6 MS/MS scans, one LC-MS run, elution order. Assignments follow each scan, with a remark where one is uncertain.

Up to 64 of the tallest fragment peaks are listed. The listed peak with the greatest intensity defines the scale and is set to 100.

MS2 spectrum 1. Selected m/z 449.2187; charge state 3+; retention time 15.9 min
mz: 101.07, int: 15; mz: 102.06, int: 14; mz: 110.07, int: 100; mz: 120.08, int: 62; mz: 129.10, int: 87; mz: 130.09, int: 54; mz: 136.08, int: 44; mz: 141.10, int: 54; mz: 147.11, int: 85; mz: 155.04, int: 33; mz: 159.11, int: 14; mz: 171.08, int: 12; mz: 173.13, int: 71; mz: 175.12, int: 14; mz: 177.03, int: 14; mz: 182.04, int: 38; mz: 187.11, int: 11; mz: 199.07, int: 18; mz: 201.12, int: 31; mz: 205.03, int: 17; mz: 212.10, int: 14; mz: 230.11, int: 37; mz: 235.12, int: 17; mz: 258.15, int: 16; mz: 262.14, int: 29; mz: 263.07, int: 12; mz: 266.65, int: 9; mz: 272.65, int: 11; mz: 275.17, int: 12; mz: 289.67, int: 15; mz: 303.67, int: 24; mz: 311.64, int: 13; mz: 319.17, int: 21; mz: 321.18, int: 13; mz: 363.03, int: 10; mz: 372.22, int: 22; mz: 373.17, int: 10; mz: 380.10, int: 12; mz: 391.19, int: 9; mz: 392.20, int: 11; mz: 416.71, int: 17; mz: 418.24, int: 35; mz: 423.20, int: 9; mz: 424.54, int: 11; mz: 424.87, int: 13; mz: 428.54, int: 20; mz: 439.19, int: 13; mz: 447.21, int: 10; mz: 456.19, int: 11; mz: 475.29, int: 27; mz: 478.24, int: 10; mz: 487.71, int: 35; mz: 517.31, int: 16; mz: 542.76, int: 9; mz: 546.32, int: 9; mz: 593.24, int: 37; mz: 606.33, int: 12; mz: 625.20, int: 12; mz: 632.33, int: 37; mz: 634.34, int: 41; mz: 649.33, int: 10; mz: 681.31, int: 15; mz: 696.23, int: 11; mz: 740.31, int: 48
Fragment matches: 147.11 = y1 +K | 262.14 = y2 +D | 391.19 = y3 +E | 593.24 = y5 +SD | 740.31 = y6 +F | 439.19 = y7^2 +H | 487.71 = y8^2 +P | 372.22 = b3 +K(cam)SV | 606.33 = b5 +PH | 303.67 = b5^2 | 478.24 = b8^2 +FSD | 542.76 = b9^2 +E | 129.10 = y1-H2O | 130.09 = y1-NH3 | 373.17 = y3-H2O | 102.06 = immonium E | 110.07 = immonium H | 120.08 = immonium F
Leading candidate: K(cam)SVPHFSDEDK (confidence 65%); (cam)-KSVPHFSDEDK (confidence 10%); another sequence or form (confidence 25%)

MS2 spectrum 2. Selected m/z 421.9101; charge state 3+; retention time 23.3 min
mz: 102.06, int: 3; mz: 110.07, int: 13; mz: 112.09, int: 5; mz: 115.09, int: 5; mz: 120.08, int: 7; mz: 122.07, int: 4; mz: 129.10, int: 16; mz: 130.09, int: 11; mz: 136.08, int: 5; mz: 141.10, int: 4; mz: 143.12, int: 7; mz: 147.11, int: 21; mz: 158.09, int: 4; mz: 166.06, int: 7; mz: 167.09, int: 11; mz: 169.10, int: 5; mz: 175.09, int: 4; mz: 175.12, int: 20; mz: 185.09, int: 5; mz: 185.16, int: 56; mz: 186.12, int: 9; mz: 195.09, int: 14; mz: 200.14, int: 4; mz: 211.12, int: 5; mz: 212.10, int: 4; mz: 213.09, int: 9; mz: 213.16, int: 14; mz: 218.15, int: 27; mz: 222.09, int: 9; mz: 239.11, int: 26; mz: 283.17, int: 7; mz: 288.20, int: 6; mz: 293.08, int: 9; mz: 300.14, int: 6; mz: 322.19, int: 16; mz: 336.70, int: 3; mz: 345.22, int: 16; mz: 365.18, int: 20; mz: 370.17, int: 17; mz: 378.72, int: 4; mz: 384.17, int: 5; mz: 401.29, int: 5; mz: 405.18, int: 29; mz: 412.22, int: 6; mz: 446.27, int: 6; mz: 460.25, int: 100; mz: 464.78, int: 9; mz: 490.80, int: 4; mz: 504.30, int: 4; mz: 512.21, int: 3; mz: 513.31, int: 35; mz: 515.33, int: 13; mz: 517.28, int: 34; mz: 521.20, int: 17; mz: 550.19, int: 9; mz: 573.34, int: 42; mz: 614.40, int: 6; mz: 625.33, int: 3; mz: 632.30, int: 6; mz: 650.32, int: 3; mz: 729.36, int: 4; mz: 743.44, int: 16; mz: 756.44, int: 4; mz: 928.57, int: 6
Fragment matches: 175.12 = y1 +R | 288.20 = y2 +L | 401.29 = y3 +I | 515.33 = y4 +N | 614.40 = y5 +V | 743.44 = y6 +E | 464.78 = y7^2 +K(cam) | 513.31 = y8^2 +P | 239.11 = b2 +TH | 650.32 = b5 +PK(cam)E | 158.09 = y1-NH3 | 504.30 = y8-H2O^2 | 211.12 = a2 | 412.22 = int PK(cam)E | 625.33 = int PK(cam)EVN | 102.06 = immonium E | 110.07 = immonium H | 112.09 = immonium R-NH3
Leading candidate: THPK(cam)EVNILR (confidence 75%); another sequence or form (confidence 25%)

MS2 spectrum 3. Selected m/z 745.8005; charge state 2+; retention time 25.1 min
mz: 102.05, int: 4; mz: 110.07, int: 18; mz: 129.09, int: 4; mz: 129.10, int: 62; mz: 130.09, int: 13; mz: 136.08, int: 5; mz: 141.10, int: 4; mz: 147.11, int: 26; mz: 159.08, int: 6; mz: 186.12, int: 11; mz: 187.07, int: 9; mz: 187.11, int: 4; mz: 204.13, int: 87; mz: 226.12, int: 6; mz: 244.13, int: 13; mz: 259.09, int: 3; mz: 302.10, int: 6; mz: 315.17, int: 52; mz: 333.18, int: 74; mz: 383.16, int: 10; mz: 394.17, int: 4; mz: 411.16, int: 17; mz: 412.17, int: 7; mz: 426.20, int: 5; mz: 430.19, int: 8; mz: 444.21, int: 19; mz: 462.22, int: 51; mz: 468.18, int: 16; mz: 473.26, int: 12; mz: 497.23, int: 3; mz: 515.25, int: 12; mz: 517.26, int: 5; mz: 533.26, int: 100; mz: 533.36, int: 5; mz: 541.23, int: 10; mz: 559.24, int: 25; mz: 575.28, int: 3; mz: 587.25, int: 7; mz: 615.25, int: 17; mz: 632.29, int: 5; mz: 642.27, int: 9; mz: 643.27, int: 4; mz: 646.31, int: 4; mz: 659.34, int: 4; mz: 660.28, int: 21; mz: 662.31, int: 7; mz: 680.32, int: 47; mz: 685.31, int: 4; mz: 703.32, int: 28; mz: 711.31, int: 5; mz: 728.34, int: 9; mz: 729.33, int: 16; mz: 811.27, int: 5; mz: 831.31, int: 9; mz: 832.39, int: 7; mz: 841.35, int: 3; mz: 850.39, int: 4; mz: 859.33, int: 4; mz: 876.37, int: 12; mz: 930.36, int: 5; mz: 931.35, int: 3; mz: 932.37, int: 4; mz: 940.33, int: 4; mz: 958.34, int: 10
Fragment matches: 147.11 = y1 +K | 204.13 = y2 +G | 333.18 = y3 +E | 462.22 = y4 +E | 533.26 = y5 +A | 680.32 = y6 +F | 831.31 = y7 +C(triox) | 932.37 = y8 +T | 187.07 = b2 +AD | 302.10 = b3 +D | 430.19 = b4 +K | 559.24 = b5 +E | 660.28 = b6 +T | 811.27 = b7 +C(triox) | 958.34 = b8 +F | 129.10 = y1-H2O | 130.09 = y1-NH3 | 186.12 = y2-H2O | 187.11 = y2-NH3 | 315.17 = y3-H2O | 444.21 = y4-H2O | 515.25 = y5-H2O | 662.31 = y6-H2O | 541.23 = b5-H2O | 642.27 = b6-H2O | 940.33 = b8-H2O | 159.08 = a2 | 632.29 = a6 | 244.13 = int DK | 259.09 = int EE | 102.05 = immonium E
Leading candidate: ADDKETC(triox)FAEEGK (confidence 90%)
Modifications: trioxidation on C7 | Bonds covered: 11 of 12 | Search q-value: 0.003

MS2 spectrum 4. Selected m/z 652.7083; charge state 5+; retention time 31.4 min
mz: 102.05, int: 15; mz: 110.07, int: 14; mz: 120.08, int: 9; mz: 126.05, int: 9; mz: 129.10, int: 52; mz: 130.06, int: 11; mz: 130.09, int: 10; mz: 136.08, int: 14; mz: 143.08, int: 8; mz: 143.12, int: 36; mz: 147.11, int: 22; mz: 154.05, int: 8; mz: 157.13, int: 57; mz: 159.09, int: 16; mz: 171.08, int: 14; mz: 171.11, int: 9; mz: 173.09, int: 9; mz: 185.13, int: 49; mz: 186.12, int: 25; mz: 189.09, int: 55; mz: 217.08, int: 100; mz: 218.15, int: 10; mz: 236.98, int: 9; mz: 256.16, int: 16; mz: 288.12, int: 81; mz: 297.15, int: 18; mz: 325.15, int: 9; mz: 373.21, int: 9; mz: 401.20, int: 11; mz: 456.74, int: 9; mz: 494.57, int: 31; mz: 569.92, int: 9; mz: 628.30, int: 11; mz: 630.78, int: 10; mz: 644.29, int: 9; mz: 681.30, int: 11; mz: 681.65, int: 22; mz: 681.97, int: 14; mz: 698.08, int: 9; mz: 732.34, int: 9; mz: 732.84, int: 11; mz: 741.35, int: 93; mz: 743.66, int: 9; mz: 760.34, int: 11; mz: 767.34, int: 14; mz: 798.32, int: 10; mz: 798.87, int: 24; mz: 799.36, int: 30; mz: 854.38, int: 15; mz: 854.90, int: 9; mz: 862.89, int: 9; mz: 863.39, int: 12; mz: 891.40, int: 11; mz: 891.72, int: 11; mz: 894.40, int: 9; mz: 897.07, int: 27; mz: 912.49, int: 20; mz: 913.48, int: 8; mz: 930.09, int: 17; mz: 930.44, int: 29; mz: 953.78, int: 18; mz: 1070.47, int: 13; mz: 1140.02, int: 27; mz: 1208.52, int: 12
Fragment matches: 147.11 = y1 +K | 1070.47 = y9 | 628.30 = y11^2 +GK | 741.35 = y13^2 +PE | 494.57 = y13^3 | 798.87 = y14^2 +D | 862.89 = y15^2 +Q | 1140.02 = y21^2 | 760.34 = y21^3 | 897.07 = y26^3 | 930.09 = y27^3 +V | 953.78 = y28^3 +A | 217.08 = b2 +SE | 288.12 = b3 +A | 401.20 = b4 +L | 129.10 = y1-H2O | 130.09 = y1-NH3 | 854.38 = y15-NH3^2 | 189.09 = a2 | 373.21 = a4 | 143.12 = int AV-CO | 157.13 = int AL-CO | 171.11 = int AV | 185.13 = int AL | 186.12 = int GK | 256.16 = int ALA | 325.15 = int AVD(-h2o)G | 102.05 = immonium E | 110.07 = immonium H
Leading candidate: SEALAVD(-h2o)GAGKPGAEEAQDPEGKGEQEHSQQK (confidence 30%); another sequence or form (confidence 70%)

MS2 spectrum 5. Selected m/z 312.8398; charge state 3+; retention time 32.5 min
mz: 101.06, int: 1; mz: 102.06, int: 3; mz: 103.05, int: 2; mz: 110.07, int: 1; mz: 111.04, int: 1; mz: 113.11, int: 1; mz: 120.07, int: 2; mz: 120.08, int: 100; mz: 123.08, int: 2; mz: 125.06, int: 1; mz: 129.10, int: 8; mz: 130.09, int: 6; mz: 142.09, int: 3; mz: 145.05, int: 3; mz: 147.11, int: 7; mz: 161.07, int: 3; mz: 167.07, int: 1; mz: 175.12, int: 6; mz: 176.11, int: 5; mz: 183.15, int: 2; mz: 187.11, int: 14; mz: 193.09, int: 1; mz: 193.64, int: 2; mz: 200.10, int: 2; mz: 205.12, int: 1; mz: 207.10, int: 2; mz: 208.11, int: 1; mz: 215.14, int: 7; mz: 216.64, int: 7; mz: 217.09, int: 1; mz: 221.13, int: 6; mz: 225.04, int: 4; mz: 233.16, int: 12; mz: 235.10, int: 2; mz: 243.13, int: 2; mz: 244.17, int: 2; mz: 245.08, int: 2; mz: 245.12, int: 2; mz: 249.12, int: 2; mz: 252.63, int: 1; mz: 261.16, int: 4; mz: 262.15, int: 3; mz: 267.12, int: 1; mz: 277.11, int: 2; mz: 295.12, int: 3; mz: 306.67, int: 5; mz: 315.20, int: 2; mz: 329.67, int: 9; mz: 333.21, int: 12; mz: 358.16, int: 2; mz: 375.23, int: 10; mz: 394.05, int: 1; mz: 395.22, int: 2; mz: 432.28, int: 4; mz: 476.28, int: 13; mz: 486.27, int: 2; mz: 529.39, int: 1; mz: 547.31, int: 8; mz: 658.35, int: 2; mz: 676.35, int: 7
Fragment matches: 147.11 = y1 +K | 333.21 = y2 +K(cm) | 432.28 = y3 +V | 216.64 = y3^2 | 547.31 = y4 +D | 676.35 = y5 +E | 395.22 = y6^2 +L | 261.16 = b2 +FL | 129.10 = y1-H2O | 130.09 = y1-NH3 | 315.20 = y2-H2O | 658.35 = y5-H2O | 329.67 = y5-H2O^2 | 233.16 = a2 | 215.14 = int LE-CO | 243.13 = int LE | 245.08 = int ED | 358.16 = int LED | 102.06 = immonium E | 120.08 = immonium F
Leading candidate: FLEDVK(cm)K (confidence 75%); another sequence or form (confidence 25%)

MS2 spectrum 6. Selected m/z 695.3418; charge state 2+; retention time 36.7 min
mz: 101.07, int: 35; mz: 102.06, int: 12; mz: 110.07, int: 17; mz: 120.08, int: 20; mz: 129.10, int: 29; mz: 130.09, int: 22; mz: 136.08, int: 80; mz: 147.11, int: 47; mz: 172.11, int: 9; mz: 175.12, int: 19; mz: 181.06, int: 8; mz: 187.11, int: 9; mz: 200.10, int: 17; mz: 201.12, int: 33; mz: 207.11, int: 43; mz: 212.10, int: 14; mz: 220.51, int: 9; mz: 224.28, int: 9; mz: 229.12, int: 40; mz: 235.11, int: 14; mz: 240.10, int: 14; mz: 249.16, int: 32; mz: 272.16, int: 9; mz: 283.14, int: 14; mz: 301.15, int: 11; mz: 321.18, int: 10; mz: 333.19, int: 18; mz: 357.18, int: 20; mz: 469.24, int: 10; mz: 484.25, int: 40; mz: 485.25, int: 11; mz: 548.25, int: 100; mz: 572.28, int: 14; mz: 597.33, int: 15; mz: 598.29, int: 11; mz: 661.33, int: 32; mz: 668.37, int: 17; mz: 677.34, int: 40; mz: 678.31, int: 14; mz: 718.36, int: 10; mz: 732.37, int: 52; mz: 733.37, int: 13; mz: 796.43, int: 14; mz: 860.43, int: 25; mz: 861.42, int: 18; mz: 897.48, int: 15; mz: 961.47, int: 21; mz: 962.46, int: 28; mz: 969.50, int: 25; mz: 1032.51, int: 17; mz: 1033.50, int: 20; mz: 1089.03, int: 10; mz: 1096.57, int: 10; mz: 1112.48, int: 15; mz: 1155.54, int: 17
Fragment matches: 175.12 = y1 +R | 548.25 = y4 +PM(ox)E | 661.33 = y5 +I | 732.37 = y6 +A | 860.43 = y7 +Q | 961.47 = y8 +T | 1032.51 = y9 +A | 229.12 = b2 +VE | 357.18 = b3 +Q | 484.25 = y4-CH4SO | 597.33 = y5-CH4SO | 668.37 = y6-CH4SO | 796.43 = y7-CH4SO | 897.48 = y8-CH4SO | 1096.57 = y10-CH4SO | 572.28 = y10-NH3^2 | 201.12 = a2 | 283.14 = int QAT-H2O | 301.15 = int QAT | 101.07 = immonium Q | 102.06 = immonium E
Leading candidate: VEQATQAIPM(ox)ER at M+1 (confidence 45%); VEQATQ(deam)AIPM(ox)ER (confidence 35%); another sequence or form (confidence 20%)

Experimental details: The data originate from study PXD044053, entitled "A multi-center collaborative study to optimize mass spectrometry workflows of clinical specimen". Organism: Homo sapiens. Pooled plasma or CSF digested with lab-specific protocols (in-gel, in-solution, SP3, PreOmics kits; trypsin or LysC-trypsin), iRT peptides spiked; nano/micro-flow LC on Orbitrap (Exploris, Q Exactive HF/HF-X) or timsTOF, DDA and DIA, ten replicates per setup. Protease for the digest: trypsin. The spectra were recorded with HCD fragmentation.